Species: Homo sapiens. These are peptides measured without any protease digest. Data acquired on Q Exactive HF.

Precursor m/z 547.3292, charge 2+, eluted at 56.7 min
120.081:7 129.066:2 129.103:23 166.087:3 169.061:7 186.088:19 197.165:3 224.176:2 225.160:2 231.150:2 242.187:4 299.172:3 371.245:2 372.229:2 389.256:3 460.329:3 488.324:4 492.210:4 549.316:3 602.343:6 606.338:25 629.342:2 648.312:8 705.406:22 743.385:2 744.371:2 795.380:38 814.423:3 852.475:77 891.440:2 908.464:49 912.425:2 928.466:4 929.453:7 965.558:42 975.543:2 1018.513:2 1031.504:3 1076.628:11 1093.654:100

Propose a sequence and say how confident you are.
KLFVGFLNR, probability 99%

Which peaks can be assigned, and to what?
immonium F (120.081); b2-H2O (224.176); b2-NH3 (225.160); b2 (242.187); b3-H2O (371.245); b3-NH3 (372.229); b3 (389.256); a4 (460.329); b4 (488.324); y4 (549.316); y5 (606.338); y6 (705.406); y7 (852.475); y8 (965.558); parent (1093.654)
Further peaks fit a co-eluting peptide: GQIFRPDNF (2+, m/z 547.28): y1 (166.087); b2 (186.088); b3 (299.172); y4 (492.210); b5 (602.343); y5 (648.312); y6 (795.380); b7 (814.423); y7 (908.464); b8 (928.466)